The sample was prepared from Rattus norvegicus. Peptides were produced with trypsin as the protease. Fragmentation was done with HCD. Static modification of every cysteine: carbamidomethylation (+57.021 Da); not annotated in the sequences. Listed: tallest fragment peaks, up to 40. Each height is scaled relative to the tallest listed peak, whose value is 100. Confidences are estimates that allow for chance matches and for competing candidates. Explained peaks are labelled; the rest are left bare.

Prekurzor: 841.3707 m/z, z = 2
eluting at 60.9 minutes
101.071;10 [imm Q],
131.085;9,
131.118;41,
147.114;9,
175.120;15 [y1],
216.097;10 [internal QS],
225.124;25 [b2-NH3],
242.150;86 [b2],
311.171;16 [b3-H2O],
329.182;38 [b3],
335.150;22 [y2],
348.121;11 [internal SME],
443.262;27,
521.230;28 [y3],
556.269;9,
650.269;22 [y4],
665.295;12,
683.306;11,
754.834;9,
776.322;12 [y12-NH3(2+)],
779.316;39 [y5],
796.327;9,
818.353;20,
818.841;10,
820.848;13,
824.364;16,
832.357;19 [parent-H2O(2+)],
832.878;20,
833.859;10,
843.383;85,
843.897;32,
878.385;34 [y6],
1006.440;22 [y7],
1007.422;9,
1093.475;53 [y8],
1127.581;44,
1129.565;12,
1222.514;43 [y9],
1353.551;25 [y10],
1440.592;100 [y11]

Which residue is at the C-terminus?
It is arginine (R).

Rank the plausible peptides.
LQSMESQVEEWCR, probability 99%

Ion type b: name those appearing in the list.
b2 and b3.

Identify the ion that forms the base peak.
Ion: y11. m/z: 1440.592. Corresponds to the last 11 residues (SMESQVEEWCR), charge 1+.

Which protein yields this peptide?
Spectrin, beta, non-erythrocytic 4 (Sptbn4, A0A0G2K677), residues 1496 to 1508 (not unique: other genes encoding it, 1).

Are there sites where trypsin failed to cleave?
Missed cleavages: none.